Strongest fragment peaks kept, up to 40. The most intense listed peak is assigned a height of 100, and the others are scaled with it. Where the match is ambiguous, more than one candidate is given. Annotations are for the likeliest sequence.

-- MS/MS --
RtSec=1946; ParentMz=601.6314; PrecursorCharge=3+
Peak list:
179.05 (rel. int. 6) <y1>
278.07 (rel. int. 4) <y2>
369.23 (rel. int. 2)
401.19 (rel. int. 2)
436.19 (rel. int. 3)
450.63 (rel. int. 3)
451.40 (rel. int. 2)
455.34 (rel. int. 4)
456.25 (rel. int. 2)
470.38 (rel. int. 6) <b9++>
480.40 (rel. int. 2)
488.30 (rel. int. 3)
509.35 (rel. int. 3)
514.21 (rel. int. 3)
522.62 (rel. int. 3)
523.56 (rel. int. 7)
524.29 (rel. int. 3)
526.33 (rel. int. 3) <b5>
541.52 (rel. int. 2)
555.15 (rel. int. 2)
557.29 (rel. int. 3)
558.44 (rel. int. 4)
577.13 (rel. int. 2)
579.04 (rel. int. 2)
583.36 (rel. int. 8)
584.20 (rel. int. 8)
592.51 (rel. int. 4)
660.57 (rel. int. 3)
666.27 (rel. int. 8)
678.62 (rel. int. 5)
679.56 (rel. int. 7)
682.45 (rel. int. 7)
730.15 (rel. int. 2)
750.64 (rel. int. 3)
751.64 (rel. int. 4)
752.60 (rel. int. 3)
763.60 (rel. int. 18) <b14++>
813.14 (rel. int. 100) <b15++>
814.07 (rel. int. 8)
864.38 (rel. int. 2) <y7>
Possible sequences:
1. INKAVGDKLPEC(+57.02)EAVC(+57.02), 0.90
Formula: C75H127N21O26S2; Monoisotopic mass: 1801.8703 Da; Explained intensity: 52%; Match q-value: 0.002; Cleavage: one end was not made by the enzyme

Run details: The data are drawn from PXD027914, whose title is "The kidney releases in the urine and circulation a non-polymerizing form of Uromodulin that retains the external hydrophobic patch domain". Biological source: Homo sapiens. Sample conditions: method: Orbitrap Fusion Lumos, chymotrypsin digest, CID. Peptides were generated by digestion with chymotrypsin. Fragmented using CID. Expect fragment mass errors of up to 0.5 m/z.